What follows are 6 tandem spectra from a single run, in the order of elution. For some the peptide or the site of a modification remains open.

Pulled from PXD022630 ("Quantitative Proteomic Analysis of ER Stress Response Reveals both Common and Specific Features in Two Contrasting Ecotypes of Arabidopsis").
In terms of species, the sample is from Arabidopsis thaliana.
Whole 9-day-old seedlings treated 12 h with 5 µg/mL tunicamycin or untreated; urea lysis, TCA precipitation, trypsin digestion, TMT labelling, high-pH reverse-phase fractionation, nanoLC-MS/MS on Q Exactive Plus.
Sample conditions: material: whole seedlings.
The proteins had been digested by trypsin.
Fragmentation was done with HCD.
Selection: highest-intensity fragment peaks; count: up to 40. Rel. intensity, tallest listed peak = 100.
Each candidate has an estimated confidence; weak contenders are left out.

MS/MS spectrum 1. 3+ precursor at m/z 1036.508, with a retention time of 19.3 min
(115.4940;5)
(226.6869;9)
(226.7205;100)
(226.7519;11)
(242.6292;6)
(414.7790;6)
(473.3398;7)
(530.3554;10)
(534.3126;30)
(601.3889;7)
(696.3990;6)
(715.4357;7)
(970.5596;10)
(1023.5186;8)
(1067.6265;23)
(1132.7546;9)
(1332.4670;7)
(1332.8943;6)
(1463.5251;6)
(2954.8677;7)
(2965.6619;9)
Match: [TMT6plex]-MYQGGEAGGPAAGGM[Oxidation]DEDVPPSAGGAGPK[TMT6plex] via the M+2 peak
Confidence: 0.30
Also possible: [TMT6plex]-M[Oxidation]YQGGEAGGPAAGGMDEDVPPSAGGAGPK[TMT6plex] via the M+2 peak [0.25]; something else [0.45]
Positional isomers that this scan does not fully resolve.
Neutral mass: 3106.502 Da (M+2 peak)
Peak identities for the first candidate: y2 at 473.3398 | y3 at 530.3554 | y10++ at 534.3126 | y4 at 601.3889 | y6 at 715.4357 | y9 at 970.5596 | y10 at 1067.6265

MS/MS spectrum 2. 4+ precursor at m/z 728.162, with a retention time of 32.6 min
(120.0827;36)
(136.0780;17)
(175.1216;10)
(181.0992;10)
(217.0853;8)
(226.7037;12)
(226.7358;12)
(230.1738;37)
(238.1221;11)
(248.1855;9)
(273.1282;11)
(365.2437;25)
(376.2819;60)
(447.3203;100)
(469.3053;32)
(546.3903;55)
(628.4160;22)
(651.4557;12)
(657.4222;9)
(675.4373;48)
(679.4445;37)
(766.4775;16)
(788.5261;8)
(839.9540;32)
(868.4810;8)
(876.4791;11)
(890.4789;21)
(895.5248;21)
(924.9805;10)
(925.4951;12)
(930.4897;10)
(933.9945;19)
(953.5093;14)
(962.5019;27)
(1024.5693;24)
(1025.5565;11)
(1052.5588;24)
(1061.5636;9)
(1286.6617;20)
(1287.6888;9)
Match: [TMT6plex]-Q[Ammonia-loss]K[TMT6plex]PISEEFDYTSGPTIEVAK[TMT6plex]
Confidence: 0.35
Also possible: something else [0.65]
Neutral mass: 2908.619 Da
Peak identities: F immonium at 120.0827 | Y immonium at 136.0780 | internal-SE at 217.0853 | cleaved tag at 230.1738 | y1 at 376.2819 | y2 at 447.3203 | y3 at 546.3903 | y4-H2O at 657.4222 | y4 at 675.4373 | y5 at 788.5261 | b10++ at 839.9540 | b11++ at 890.4789 | b12++ at 933.9945 | b13-H2O++ at 953.5093 | b13++ at 962.5019 | b15-H2O++ at 1052.5588 | b15++ at 1061.5636

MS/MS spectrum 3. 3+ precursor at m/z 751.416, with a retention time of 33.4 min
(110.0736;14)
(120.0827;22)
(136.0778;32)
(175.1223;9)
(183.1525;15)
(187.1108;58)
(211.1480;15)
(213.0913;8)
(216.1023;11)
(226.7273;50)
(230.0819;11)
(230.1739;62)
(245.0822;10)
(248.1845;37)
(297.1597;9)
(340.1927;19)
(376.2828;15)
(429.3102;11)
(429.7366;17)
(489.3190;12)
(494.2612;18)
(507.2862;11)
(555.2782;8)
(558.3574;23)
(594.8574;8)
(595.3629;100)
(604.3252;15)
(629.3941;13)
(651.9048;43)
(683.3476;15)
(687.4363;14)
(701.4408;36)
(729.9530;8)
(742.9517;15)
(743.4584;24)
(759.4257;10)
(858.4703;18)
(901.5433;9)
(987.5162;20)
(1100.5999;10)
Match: [TMT6plex]-KAEAGGDELLGLPLESQQPA
Confidence: 0.60
Also possible: K[TMT6plex]AEAGGDELLGLPLESQQPA [0.30]
Positional isomers that this scan does not fully resolve.
Neutral mass: 2251.226 Da
Peak identities for the first candidate: y2 at 187.1108 | internal-GGD at 230.0819 | cleaved tag at 230.1739 | y3-H2O at 297.1597 | internal-PLE at 340.1927 | b2 at 429.3102 | b7++ at 429.7366 | b8++ at 494.2612 | b3 at 558.3574 | b4 at 629.3941 | internal-PLESQQ at 683.3476 | b7 at 858.4703 | b8 at 987.5162 | b9 at 1100.5999

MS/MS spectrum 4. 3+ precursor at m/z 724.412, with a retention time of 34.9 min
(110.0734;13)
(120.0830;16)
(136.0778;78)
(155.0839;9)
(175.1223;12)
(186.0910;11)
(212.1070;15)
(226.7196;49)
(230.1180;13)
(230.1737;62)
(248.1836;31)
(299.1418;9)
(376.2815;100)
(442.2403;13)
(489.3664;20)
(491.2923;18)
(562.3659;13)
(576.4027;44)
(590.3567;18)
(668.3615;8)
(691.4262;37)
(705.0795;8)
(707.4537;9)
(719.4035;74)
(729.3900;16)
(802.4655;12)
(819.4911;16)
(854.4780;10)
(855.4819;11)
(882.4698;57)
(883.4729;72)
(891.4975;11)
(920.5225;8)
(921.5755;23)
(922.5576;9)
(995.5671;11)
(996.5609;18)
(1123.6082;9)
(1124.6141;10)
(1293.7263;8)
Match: [TMT6plex]-FNVEYIAGGATQN[Deamidated]SIK[TMT6plex]
Confidence: 0.99
Monoisotopic mass: 2170.1676 Da | Neutral mass: 2170.214 Da
Peak identities: F immonium at 120.0830 | Y immonium at 136.0778 | internal-AGG at 186.0910 | internal-TQ-H2O at 212.1070 | internal-TQ at 230.1180 | cleaved tag at 230.1737 | y1 at 376.2815 | y2 at 489.3664 | b2 at 491.2923 | a3 at 562.3659 | y3 at 576.4027 | b3 at 590.3567 | y4 at 691.4262 | b4 at 719.4035 | y5-NH3 at 802.4655 | y5 at 819.4911 | a5 at 854.4780 | b5 at 882.4698 | y6 at 920.5225 | b6 at 995.5671 | b8 at 1123.6082 | b8 isotope at 1124.6141

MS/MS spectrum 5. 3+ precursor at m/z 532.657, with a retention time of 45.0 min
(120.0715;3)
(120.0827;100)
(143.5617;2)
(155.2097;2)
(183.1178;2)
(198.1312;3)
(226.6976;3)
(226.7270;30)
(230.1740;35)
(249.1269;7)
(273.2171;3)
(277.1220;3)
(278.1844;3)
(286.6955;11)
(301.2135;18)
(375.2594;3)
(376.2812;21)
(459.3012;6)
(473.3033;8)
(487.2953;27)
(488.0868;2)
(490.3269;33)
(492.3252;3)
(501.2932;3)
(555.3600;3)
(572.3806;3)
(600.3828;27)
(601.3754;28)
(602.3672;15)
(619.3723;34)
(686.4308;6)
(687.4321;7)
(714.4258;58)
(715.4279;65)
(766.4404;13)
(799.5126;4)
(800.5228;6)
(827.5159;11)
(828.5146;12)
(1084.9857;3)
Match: [TMT6plex]-AWLNLFENK[TMT6plex] via the M+3 peak
Confidence: 0.99
Monoisotopic mass: 1591.9128 Da | Neutral mass: 1594.949 Da (M+3 peak)
Peak identities: F immonium at 120.0827 | cleaved tag at 230.1740 | internal-FE-CO at 249.1269 | a1 at 273.2171 | internal-FE at 277.1220 | b1 at 301.2135 | y1 at 376.2812 | a2 at 459.3012 | y2-NH3 at 473.3033 | b2 at 487.2953 | y2 at 490.3269 | a3 at 572.3806 | b3 at 600.3828 | y3 at 619.3723 | a4 at 686.4308 | a4 isotope at 687.4321 | b4 at 714.4258 | b4 isotope at 715.4279 | y4 at 766.4404 | a5 at 799.5126 | a5 isotope at 800.5228 | b5 at 827.5159 | b5 isotope at 828.5146

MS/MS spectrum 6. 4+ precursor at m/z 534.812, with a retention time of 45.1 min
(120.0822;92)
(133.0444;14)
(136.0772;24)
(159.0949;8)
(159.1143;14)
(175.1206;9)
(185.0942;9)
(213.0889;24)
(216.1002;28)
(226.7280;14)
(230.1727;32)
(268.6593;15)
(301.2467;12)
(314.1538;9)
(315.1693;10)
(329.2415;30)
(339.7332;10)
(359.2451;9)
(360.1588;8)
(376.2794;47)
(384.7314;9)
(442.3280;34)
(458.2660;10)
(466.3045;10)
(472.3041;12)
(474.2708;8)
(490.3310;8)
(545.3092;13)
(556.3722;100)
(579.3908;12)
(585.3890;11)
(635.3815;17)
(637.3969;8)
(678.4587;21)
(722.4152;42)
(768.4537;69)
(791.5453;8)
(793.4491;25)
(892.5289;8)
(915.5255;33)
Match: [TMT6plex]-VINPDFLSQVASVC[Carbamidomethyl]K[TMT6plex] via the M+1 peak
Confidence: 0.98
Monoisotopic mass: 2134.1862 Da | Neutral mass: 2135.219 Da (M+1 peak)
Peak identities: F immonium at 120.0822 | C(cam) immonium at 133.0444 | internal-PD-CO at 185.0942 | internal-PD at 213.0889 | internal-SQ at 216.1002 | cleaved tag at 230.1727 | y2++ at 268.6593 | a1 at 301.2467 | internal-SQV at 315.1693 | b1 at 329.2415 | internal-PDF at 360.1588 | y1 at 376.2794 | b2 at 442.3280 | y8-H2O++ at 545.3092 | b3 at 556.3722 | y3 at 635.3815 | y4 at 722.4152 | b5 at 768.4537 | y5 at 793.4491 | y6 at 892.5289 | b6 at 915.5255